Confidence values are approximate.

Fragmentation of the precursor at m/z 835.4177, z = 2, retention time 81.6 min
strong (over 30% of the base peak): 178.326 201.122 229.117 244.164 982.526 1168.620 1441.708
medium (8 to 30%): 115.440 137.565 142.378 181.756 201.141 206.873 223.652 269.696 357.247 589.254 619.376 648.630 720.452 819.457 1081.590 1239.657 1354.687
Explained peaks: 244.164 = y2, 357.247 = y3, 619.376 = y5, 819.457 = y7, 982.526 = y8, 1081.590 = y9, 1168.620 = y10, 1239.657 = y11, 1354.687 = y12, 1441.708 = y13, 229.117 = b2, 589.254 = b6, 201.122 = a2
Putative IDs:
1. DLSDASVYAEYVLPK: 99%
Modified residues: none; Formula: C76H116N16O26; Error: -2.3 ppm; Bond coverage: 10 of 14; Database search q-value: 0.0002; Neutral mass: 1668.821 Da; Order taken from the database: D1-L2, A9-E10, Y11-V12, P14-K15

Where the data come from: Species in the dataset: Yarrowia lipolytica and Rhodotorula toruloides. Conditions of this sample: strain: IFO0880; material: cells; method: label-free data-dependent acquisition, Orbitrap Fusion Lumos. The sample was digested using trypsin. Method used for fragmentation: HCD.